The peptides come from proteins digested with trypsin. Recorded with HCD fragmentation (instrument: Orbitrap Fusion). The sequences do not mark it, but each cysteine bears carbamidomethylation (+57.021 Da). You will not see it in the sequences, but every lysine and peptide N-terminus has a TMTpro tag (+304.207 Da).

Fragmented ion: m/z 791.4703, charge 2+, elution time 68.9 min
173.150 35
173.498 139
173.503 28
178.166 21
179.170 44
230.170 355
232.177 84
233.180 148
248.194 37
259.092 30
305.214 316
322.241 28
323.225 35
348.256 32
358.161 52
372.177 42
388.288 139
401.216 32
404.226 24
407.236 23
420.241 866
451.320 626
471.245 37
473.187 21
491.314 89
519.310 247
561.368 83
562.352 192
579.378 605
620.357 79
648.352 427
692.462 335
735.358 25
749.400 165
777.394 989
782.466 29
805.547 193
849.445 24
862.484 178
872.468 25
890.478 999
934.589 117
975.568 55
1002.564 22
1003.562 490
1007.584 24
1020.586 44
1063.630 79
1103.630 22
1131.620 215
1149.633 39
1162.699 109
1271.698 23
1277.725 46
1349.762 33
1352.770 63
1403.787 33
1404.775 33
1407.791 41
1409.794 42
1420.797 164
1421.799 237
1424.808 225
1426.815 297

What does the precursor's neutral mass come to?
That works out to 1580.926 Da: (m/z − 1.00728) × 2.

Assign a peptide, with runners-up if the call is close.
{"DVEELIQK": 0.99}

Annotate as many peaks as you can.
259.092 int EE | 305.214 whole tag | 358.161 int VEE | 372.177 int EEL | 420.241 b1 | 451.320 y1 | 471.245 int VEEL | 491.314 a2 | 519.310 b2 | 561.368 y2-H2O | 562.352 y2-NH3 | 579.378 y2 | 620.357 a3 | 648.352 b3 | 692.462 y3 | 749.400 a4 | 777.394 b4 | 782.466 precursor-H2O++ | 805.547 y4 | 862.484 a5 | 872.468 b5-H2O | 890.478 b5 | 934.589 y5 | 975.568 a6 | 1003.562 b6 | 1063.630 y6 | 1103.630 a7 | 1131.620 b7 | 1162.699 y7